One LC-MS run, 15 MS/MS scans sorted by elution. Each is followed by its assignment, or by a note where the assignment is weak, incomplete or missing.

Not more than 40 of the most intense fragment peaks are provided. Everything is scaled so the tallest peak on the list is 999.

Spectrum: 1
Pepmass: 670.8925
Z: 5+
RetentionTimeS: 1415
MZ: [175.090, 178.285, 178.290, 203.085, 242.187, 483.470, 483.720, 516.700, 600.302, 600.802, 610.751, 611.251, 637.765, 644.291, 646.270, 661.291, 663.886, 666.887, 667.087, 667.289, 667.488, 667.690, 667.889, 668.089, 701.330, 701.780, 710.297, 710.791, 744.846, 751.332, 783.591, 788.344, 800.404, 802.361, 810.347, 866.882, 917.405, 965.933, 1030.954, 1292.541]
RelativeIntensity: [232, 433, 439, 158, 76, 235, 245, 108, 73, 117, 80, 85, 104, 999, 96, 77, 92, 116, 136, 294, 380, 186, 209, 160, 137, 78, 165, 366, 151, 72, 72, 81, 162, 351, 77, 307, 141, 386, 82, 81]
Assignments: 175.090: a2 | 203.085: b2 | 600.302: y10++ | 610.751: b10++ | 611.251: b10++ isotope | 644.291: y17+++ | 646.270: b11++ | 667.289: prec-H2O^5 | 667.488: prec-NH3^5 | 667.690: prec-NH3^5 isotope | 667.889: prec-NH3^5 2nd isotope | 668.089: prec-NH3^5 3rd isotope | 701.330: y12++ | 701.780: b12-H2O++ | 710.791: b12++ | 744.846: y13++ | 800.404: y7 | 802.361: y14++ | 866.882: y15++ | 917.405: y16++ | 965.933: y17++
Putative peptide: MAEEN[Deamidated]KWTDNAEPTEDSSDYHVTTSQHAR
Confidence: about even
Competing matches: MAEENKWTDN[Deamidated]AEPTEDSSDYHVTTSQHAR, less likely

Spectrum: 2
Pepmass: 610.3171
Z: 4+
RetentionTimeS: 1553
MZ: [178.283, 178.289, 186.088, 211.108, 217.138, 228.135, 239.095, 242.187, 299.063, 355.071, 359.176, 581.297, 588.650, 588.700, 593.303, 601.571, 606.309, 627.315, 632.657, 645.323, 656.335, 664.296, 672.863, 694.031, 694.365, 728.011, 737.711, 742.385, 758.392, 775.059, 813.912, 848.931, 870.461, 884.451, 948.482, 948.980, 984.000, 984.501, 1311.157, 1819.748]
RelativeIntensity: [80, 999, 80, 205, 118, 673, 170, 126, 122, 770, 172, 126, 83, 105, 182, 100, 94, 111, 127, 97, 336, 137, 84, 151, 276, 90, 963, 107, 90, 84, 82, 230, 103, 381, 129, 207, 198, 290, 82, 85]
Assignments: 211.108: b2-NH3 | 228.135: b2 | 359.176: b3 | 632.657: y18+++ | 656.335: y19+++ | 694.031: y20+++ | 694.365: y20+++ isotope | 737.711: y21+++ | 813.912: b15++ | 848.931: y16++ | 884.451: y17++ | 948.482: y18++ | 948.980: y18++ isotope | 984.000: y19++ | 984.501: y19++ isotope
Putative peptide: VQMLAQAAE[Methyl]EHPLHGGTGIAHTR
Confidence: less likely
Competing matches: VQMLAQAAEE[Methyl]HPLHGGTGIAHTR, less likely

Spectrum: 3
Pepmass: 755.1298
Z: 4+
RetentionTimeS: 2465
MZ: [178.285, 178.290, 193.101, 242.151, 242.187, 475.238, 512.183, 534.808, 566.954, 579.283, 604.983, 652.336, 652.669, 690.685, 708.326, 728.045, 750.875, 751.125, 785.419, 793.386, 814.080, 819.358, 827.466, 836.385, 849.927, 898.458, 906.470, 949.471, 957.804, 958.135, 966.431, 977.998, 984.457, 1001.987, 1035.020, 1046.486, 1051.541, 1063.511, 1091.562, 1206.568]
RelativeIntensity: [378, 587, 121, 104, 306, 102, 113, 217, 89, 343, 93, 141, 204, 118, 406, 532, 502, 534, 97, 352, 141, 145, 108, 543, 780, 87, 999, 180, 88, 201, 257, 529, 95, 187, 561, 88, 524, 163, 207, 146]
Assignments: 242.151: internal-QL | 475.238: y8++ | 566.954: b15+++ | 579.283: y5 | 652.336: b17+++ | 652.669: b17+++ isotope | 708.326: y6 | 728.045: b19+++ | 750.875: prec-NH3++++ | 751.125: prec-NH3++++ isotope | 785.419: b7 | 793.386: b14++ | 819.358: y7-NH3 | 836.385: y7 | 849.927: b15++ | 906.470: b16++ | 949.471: y8 | 957.804: b25+++ | 958.135: b25+++ isotope | 977.998: b17++ | 1035.020: b18++ | 1046.486: y9-NH3 | 1063.511: y9 | 1091.562: b19++ | 1206.568: y10
Putative peptide: RAVIESENSAERDQLLE[Methyl]NLQEGM[Oxidation]EVK
Confidence: about even
Competing matches: none close

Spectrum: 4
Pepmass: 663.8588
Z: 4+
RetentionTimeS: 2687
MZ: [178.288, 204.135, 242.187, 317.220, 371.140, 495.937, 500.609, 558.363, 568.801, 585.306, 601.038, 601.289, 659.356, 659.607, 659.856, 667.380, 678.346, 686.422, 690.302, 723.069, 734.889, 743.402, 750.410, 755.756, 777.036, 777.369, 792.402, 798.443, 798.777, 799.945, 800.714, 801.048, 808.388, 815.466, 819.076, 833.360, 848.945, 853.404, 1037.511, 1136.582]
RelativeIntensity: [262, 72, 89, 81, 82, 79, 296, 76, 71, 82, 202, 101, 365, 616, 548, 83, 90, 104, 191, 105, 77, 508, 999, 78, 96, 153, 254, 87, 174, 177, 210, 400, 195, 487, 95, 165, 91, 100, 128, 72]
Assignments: 371.140: b3-NH3 | 500.609: y13+++ | 659.356: prec-H2O++++ | 659.607: prec-NH3++++ | 659.856: prec-NH3++++ isotope | 750.410: y13++ | 755.756: y21+++ | 798.443: y22+++ | 798.777: y22+++ isotope | 799.945: y14++ | 1037.511: b10-NH3 | 1136.582: b11-NH3
Putative peptide: QMQVGGKDPLVPEE[Methyl]NDKTTVIALR
Confidence: less likely
Competing matches: QMQVGGKDPLVPE[Methyl]ENDKTTVIALR, less likely; QMQVGGKDPLVPEEND[Methyl]KTTVIALR, less likely

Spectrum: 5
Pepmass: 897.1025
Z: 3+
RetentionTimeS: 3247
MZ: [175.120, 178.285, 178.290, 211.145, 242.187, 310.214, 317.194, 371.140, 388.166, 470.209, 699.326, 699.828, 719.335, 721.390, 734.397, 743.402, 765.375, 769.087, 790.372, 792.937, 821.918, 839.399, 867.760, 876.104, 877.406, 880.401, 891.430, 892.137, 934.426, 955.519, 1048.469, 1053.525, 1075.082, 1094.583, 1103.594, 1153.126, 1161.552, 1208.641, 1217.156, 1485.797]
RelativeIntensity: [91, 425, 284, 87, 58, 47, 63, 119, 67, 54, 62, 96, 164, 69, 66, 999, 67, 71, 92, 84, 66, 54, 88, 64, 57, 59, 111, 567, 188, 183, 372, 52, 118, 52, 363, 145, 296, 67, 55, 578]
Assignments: 175.120: y1 | 317.194: y3 | 699.326: b11-H2O++ | 699.828: b11-H2O++ isotope | 719.335: y7 | 790.372: y8 | 839.399: b6 | 877.406: y9 | 891.430: prec-NH3+++ | 934.426: y10 | 1048.469: y11 | 1053.525: b8 | 1161.552: y12
Putative peptide: IEKDW[Trp->Kynurenin]YTLM[Oxidation]NTIINGSASEADAAR
Confidence: less likely
Competing matches: none close

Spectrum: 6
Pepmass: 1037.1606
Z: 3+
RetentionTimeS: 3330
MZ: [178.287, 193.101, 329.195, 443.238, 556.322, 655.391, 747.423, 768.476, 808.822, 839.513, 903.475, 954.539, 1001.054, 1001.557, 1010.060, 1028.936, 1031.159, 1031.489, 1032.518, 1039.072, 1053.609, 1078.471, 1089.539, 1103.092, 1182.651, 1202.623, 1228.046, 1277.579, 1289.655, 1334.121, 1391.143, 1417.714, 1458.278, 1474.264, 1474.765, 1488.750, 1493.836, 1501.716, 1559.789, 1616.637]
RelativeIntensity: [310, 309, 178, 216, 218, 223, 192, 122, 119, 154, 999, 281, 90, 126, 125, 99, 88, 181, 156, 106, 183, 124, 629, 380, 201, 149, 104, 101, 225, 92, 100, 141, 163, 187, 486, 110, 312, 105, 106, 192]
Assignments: 329.195: y3 | 443.238: y4 | 556.322: y5 | 655.391: y6 | 747.423: y14++ | 768.476: y7 | 808.822: b14++ | 839.513: y8 | 954.539: y9 | 1028.936: b18++ | 1031.159: prec-H2O+++ | 1031.489: prec-NH3+++ | 1053.609: y10 | 1078.471: b19++ | 1182.651: y11 | 1228.046: b22++ | 1277.579: b23++ | 1334.121: b24++ | 1391.143: b25++ | 1493.836: y14 | 1616.637: b14
Putative peptide: SHW[Trp->Kynurenin]SEQQQNNDNGSPTLEVDALVLNPGR
Confidence: less likely
Competing matches: none close

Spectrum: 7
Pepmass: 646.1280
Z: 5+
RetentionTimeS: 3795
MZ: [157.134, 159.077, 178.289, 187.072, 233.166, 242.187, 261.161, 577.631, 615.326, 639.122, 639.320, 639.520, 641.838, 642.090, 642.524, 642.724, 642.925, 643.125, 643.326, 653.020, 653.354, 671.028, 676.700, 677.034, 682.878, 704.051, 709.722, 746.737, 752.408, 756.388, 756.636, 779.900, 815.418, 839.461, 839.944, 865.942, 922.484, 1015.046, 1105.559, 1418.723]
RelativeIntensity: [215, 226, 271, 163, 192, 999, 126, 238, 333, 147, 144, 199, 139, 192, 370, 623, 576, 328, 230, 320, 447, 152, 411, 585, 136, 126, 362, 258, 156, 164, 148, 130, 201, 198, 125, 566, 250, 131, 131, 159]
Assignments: 159.077: a2 | 187.072: b2 | 577.631: y15+++ | 615.326: y16+++ | 642.524: prec-H2O^5 | 642.724: prec-NH3^5 | 642.925: prec-NH3^5 isotope | 643.125: prec-NH3^5 2nd isotope | 643.326: prec-NH3^5 3rd isotope | 653.020: y17+++ | 653.354: y17+++ isotope | 676.700: y18+++ | 677.034: y18+++ isotope | 709.722: y19+++ | 752.408: y20+++ | 779.900: y13++ | 815.418: y14++ | 865.942: y15++ | 922.484: y16++
Putative peptide: DAND[Dehydrated]TGSTEVQVALLTAQINHLQGHFAEHK
Confidence: less likely
Competing matches: DANDTGS[Dehydrated]TEVQVALLTAQINHLQGHFAEHK, less likely; DANDTGST[Dehydrated]EVQVALLTAQINHLQGHFAEHK, less likely; DANDT[Dehydrated]GSTEVQVALLTAQINHLQGHFAEHK, less likely

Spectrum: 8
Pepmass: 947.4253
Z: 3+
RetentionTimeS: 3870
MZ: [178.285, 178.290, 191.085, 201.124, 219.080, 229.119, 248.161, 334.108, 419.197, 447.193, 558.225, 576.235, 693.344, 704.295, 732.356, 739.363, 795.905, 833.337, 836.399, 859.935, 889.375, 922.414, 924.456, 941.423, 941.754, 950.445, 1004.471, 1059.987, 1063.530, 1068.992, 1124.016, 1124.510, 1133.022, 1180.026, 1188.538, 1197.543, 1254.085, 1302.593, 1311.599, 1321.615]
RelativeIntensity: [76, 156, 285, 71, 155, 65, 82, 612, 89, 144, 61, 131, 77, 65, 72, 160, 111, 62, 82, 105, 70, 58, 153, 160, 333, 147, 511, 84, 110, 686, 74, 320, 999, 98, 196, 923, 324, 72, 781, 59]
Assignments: 191.085: a2 | 201.124: internal-DL-CO | 219.080: b2 | 229.119: internal-DL | 248.161: y2 | 334.108: b3 | 419.197: a4 | 447.193: b4 | 558.225: b5-H2O | 576.235: b5 | 693.344: y6 | 704.295: b6 | 739.363: y12++ | 795.905: y13++ | 833.337: b7 | 836.399: y7 | 859.935: y14++ | 889.375: b14++ | 924.456: y15++ | 941.423: prec-H2O+++ | 941.754: prec-NH3+++ | 950.445: y8 | 1004.471: y16++ | 1059.987: y17-H2O++ | 1063.530: y9 | 1068.992: y17++ | 1124.016: y18-H2O++ | 1124.510: y18-NH3++ | 1133.022: y18++ | 1188.538: y19-H2O++ | 1197.543: y19++ | 1254.085: y20++ | 1302.593: y21-H2O++ | 1311.599: y21++ | 1321.615: y11
Putative peptide: SMDLEQEC[Carbamidomethyl]EQLREELNE[Methyl]TNSE[Methyl]TK
Confidence: highly likely
Competing matches: none close

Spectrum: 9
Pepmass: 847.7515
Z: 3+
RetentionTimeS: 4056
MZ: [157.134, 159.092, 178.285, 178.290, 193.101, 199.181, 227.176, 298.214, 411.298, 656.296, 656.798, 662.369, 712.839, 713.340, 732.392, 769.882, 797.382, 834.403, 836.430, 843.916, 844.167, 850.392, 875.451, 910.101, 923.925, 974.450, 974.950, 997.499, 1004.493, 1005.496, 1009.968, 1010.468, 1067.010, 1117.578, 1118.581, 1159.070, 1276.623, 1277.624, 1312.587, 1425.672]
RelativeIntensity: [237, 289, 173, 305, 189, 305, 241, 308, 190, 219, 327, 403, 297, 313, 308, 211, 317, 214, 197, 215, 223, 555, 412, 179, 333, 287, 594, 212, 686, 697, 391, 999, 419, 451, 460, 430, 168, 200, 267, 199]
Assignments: none
Putative peptide: no peptide assigned

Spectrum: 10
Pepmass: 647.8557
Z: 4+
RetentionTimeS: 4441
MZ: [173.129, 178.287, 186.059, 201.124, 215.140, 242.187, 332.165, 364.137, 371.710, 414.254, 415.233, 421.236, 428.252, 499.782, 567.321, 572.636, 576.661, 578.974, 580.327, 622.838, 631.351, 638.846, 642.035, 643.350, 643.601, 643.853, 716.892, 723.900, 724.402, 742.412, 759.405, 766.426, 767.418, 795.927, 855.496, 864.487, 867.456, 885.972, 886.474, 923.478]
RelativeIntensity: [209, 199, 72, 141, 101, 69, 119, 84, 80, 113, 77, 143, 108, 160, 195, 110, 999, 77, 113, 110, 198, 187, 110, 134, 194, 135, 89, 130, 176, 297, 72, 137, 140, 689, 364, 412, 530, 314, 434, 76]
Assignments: 173.129: a2 | 201.124: b2 | 371.710: b6++ | 428.252: b7++ | 499.782: b8++ | 638.846: y11++ | 643.350: prec-H2O++++ | 643.601: prec-NH3++++ | 643.853: prec-NH3++++ isotope | 723.900: y13++ | 724.402: b6-H2O | 742.412: b6 | 767.418: y14++ | 795.927: y15++ | 855.496: b7 | 867.456: y16++
Putative peptide: SLLRE[Methyl]EIE[Methyl]GSGILSKDDIIDVMK
Confidence: less likely
Competing matches: SLLREE[Methyl]IE[Methyl]GSGILSKDDIIDVMK, less likely; SLLR[Methyl]EEIE[Methyl]GSGILSKDDIIDVMK, less likely

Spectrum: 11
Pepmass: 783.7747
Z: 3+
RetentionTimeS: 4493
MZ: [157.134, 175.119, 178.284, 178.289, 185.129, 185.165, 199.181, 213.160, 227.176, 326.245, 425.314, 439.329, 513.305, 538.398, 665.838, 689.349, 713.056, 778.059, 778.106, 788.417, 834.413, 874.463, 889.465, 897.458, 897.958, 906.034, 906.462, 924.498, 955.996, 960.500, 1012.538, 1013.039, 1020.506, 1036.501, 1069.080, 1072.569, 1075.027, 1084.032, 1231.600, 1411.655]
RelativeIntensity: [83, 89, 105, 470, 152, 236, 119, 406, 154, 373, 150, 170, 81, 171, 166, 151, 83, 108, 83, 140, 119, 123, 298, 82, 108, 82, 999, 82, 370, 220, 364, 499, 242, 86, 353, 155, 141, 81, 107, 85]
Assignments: 175.119: y1 | 185.165: a2 | 199.181: internal-LI-CO | 213.160: b2 | 227.176: internal-LI | 326.245: b3 | 439.329: b4 | 538.398: b5 | 713.056: y17+++ | 874.463: y14-CH4SO++ | 897.458: y14-H2O++ | 897.958: y14-H2O++ isotope | 906.462: y14++ | 955.996: y15++ | 960.500: y7-H2O | 1012.538: y16++ | 1013.039: y16++ isotope | 1069.080: y17++
Putative peptide: VLIIVPETLQHQW[Oxidation]LVEM[Oxidation]LR
Confidence: less likely
Competing matches: VLIIVPETLQH[Oxidation]QWLVEM[Oxidation]LR, less likely; VLIIVP[Oxidation]ETLQHQWLVEM[Oxidation]LR, less likely

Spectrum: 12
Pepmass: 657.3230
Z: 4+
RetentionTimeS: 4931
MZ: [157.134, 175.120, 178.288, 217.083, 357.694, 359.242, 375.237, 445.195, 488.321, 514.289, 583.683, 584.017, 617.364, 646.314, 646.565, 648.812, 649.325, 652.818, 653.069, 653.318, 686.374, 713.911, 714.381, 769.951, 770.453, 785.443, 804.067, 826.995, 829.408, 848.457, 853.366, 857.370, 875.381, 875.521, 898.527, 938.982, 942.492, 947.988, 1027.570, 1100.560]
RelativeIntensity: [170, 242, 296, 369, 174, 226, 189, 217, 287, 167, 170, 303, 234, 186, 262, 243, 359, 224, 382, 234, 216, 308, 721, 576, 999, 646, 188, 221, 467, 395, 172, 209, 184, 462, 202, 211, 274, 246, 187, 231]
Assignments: 175.120: y1 | 217.083: b2 | 357.694: y6++ | 359.242: y3 | 445.195: b4 | 514.289: b9++ | 649.325: y12-H2O++ | 652.818: prec-H2O++++ | 653.069: prec-NH3++++ | 653.318: prec-NH3++++ isotope | 686.374: b6 | 714.381: y6 | 785.443: b7 | 804.067: y21+++ | 829.408: y7 | 898.527: b8 | 942.492: y8 | 1027.570: b9 | 1100.560: y10
Putative peptide: TDLDKLVIEMETNGTIDPEEAIR plus an aluminium ion in place of three protons (+23.958 Da), site not determined
Confidence: highly likely
Competing matches: none close

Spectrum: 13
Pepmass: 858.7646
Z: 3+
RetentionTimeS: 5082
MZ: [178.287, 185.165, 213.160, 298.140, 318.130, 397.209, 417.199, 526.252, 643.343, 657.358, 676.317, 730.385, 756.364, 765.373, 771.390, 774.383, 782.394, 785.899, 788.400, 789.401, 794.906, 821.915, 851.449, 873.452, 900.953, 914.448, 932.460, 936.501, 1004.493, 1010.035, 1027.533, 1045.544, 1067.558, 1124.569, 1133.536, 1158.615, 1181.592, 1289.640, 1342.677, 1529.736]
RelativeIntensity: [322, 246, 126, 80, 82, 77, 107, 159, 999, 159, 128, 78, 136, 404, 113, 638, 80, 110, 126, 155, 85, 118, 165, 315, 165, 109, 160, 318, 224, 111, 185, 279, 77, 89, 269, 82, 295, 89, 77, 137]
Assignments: 298.140: internal-PE[Methyl]G | 318.130: b3 | 397.209: internal-PE[Methyl]GV | 417.199: b4 | 526.252: internal-PE[Methyl]GVE | 643.343: y6 | 676.317: b7 | 765.373: y14++ | 771.390: b8-H2O | 774.383: y7 | 789.401: b8 | 821.915: y15++ | 873.452: y8 | 914.448: b9-H2O | 932.460: b9 | 1004.493: y9 | 1027.533: b10-H2O | 1045.544: b10 | 1133.536: y10 | 1342.677: b13 | 1529.736: y14
Putative peptide: TTDVTGTIE[Methyl]LPE[Methyl]GVEMVMPGDNIK
Confidence: highly likely
Competing matches: none close

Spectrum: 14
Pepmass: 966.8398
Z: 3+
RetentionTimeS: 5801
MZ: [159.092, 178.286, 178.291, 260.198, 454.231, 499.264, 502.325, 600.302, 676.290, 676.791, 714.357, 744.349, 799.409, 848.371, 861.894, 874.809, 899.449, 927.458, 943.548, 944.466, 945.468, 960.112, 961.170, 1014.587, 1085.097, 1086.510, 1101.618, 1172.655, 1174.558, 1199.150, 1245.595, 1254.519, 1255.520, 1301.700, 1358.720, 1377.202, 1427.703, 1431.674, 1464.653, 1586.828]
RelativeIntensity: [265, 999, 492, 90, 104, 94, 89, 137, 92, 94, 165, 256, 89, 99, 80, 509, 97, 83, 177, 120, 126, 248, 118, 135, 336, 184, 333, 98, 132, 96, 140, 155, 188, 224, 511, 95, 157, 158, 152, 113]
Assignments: none
Putative peptide: none found

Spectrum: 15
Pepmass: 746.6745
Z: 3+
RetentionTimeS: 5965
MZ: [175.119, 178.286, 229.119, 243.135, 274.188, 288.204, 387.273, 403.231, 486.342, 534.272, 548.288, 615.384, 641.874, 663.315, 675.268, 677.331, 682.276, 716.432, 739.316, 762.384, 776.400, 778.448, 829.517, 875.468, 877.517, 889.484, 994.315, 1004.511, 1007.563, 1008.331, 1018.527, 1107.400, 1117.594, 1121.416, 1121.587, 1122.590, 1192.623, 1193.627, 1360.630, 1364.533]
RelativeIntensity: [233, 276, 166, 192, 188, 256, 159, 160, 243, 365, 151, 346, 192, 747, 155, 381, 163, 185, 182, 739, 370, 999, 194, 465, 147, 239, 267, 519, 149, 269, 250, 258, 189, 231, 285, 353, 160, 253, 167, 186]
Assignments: 175.119: y1 | 274.188: y2 | 403.231: y3 | 534.272: y4 | 663.315: y5 | 762.384: y6 | 875.468: y7 | 1004.511: y8 | 1008.331: b8 | 1117.594: y9 | 1121.416: b9
Putative peptide: C[Carbamidomethyl]DMVDDE[Methyl]ELLELVEMEVR
Confidence: less likely
Competing matches: C[Carbamidomethyl]DMVDDEE[Methyl]LLELVEMEVR, less likely; C[Carbamidomethyl]D[Methyl]MVDDEELLELVEMEVR, less likely; C[Carbamidomethyl]DMVD[Methyl]DEELLELVEMEVR, less likely

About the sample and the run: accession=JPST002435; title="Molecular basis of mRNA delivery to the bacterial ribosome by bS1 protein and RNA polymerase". The analysed material came from Escherichia coli. Whole-cell cross-linking of E. coli, RpoB pull-down, digestion, peptide size-exclusion chromatography fractionation; LC-MS/MS on Orbitrap Fusion Lumos. Sample conditions: fraction: peptide SEC fraction 7. The sample was digested using trypsin. The instrument was Orbitrap Fusion Lumos, and the fragmentation method was HCD.